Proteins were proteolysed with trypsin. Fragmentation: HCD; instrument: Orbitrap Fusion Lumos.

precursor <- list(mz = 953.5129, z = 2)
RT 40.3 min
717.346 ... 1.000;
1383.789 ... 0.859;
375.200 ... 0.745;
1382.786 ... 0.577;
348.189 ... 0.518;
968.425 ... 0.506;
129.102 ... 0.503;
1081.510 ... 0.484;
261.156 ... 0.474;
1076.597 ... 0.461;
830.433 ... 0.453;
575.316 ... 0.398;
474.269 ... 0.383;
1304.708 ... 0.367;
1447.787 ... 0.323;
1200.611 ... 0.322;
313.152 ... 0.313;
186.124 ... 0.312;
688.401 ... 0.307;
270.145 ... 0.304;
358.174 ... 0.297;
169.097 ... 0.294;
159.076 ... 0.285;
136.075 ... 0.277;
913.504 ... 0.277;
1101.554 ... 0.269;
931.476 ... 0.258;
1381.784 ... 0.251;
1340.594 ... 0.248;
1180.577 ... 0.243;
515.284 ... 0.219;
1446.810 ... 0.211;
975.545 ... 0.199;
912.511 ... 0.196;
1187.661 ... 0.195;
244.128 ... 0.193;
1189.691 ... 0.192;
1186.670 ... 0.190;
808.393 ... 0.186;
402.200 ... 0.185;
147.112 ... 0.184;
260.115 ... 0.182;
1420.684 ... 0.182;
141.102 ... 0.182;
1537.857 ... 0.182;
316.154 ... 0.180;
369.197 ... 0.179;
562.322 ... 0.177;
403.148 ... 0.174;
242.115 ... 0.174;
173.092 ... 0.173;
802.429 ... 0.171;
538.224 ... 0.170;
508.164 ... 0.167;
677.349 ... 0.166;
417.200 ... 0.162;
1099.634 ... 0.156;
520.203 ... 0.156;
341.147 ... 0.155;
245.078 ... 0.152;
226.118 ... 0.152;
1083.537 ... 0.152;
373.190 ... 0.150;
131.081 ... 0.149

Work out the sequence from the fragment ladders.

The precursor at m/z 953.5129 with charge 2+ has a neutral mass of 1905.011 Da.

In the y series, reading runs from the C-terminus and begins at water plus a proton (19.018):
y1 147.112: +128.094 = K
y2 261.156: +114.044 = N
y3 375.200: +114.044 = N
y4 474.269: +99.069 = V
y5 575.316: +101.047 = T
y6 688.401: +113.085 = L/I
y(n) 975.545: +287.144 = a gap consistent with M + R, or T + W
y(n) 1076.597: +101.052 = T
y(n) 1189.691: +113.094 = L/I
y(n) 1304.708: +115.017 = D
From the last y ion to the intact peptide (MH+): 601.31 = a gap that this step does not resolve

b series, read from the N-terminus, starting from a proton (1.007):
b(n) 316.154: +315.147 = a gap that this step does not resolve
b(n) 417.200: +101.046 = T
b(n) 717.346: +300.146 = a gap that this step does not resolve
b(n) 830.433: +113.087 = L/I
b(n) 931.476: +101.043 = T

Given the precursor mass, the b ion at 417.200 and the y ion at 1304.708 break bonds that are 185.12 apart: K(+57.02)

Combined: <gap 315.147>TK(+57.02)DLT<gap 287.144>LTVNNK. These steps give only the mass of each gap. L = Leu or Ile.

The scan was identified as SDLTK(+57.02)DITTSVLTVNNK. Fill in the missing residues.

SDL accounts for the 315.147 gap (calc. 315.143).
TSV accounts for the 287.144 gap (calc. 287.148).
The peptide's calculated mass is 1905.005 Da.

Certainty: high
Ion assignments: 717.346 is b6, 375.200 is y3, 129.102 is y1-H2O, 261.156 is y2, 1076.597 is y10, 830.433 is b7, 575.316 is y5, 474.269 is y4, 1304.708 is y12, 1200.611 is b11-H2O, 688.401 is y6, 358.174 is y3-NH3, 1101.554 is b10-H2O, 931.476 is b8, 515.284 is internal DLTK(+57.02), 975.545 is y9, 244.128 is y2-NH3, 1189.691 is y11, 402.200 is internal TK(+57.02)D, 147.112 is y1, 316.154 is b3, 802.429 is a7, 417.200 is b4